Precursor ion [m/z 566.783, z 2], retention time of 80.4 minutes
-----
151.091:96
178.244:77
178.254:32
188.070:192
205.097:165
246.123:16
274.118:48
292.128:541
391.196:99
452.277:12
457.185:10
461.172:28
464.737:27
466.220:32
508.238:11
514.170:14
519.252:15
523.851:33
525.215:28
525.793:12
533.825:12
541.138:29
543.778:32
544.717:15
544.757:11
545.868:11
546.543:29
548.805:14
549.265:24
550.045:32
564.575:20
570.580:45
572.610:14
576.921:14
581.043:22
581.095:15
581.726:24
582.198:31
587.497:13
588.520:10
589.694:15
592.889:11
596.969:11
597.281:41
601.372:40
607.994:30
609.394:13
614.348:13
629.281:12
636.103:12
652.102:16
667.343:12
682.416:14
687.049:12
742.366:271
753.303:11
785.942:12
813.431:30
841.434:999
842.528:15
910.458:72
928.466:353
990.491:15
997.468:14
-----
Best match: AAWHYLVSW (almost certain)
Monoisotopic mass: 1131.5502 Da
Intensity explained: 67%
Cleavages seen: 5 of 8
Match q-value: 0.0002
Protein's organism: Homo sapiens
Neutral mass: 1131.551 Da
Order not fixed by the main ion series: A1-H4
Ions assigned: 205.097 -> y1 | 274.118 -> y2-H2O | 292.128 -> y2 | 391.196 -> y3 | 464.737 -> b8++ | 466.220 -> b4 | 629.281 -> b5 | 667.343 -> y5 | 742.366 -> b6 | 841.434 -> b7 | 910.458 -> b8-H2O | 928.466 -> b8

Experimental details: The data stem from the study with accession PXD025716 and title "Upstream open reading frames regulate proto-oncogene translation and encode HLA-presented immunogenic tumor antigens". The sample material stems from Homo sapiens. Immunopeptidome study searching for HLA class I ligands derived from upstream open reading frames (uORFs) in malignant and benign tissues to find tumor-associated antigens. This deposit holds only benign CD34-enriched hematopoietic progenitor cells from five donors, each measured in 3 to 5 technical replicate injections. Sample details: material: CD34-enriched hematopoietic progenitor cells from mobilized blood; clinical group: benign (no hematological malignancy); extract: HLA class I peptides (W6/32 immunoaffinity); method: nano-LC-MS/MS, Orbitrap Fusion Lumos, CID, positive. Digestion enzyme: none used. Fragmentation technique: CID.